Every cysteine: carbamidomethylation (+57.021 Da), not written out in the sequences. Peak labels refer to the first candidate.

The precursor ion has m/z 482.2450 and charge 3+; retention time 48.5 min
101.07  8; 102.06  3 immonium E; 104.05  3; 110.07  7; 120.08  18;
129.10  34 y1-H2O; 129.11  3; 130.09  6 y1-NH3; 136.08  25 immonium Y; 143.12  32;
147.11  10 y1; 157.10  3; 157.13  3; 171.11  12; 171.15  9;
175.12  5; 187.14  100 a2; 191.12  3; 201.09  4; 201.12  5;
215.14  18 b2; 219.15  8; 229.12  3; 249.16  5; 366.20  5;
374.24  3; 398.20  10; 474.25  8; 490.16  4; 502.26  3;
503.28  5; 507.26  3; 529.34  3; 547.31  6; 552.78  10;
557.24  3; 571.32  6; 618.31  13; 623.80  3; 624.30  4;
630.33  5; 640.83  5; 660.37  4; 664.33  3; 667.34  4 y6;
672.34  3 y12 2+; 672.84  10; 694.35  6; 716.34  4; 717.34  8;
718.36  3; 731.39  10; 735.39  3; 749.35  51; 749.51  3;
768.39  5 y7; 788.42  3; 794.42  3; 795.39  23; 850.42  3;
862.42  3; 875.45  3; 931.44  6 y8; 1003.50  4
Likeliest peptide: TLEAVYTGYKGDK
Chance of being right: 0.90
Theoretical neutral mass: 1443.7246 Da | Matched intensity: 36% | Bonds covered: 6 of 12 | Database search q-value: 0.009 | Residues whose order the peaks leave open: E3-V5, G8-D12

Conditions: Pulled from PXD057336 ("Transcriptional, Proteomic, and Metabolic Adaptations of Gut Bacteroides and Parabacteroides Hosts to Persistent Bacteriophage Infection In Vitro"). The peptides result from digestion with trypsin. Spectra were recorded on Orbitrap Exploris 480 using HCD fragmentation.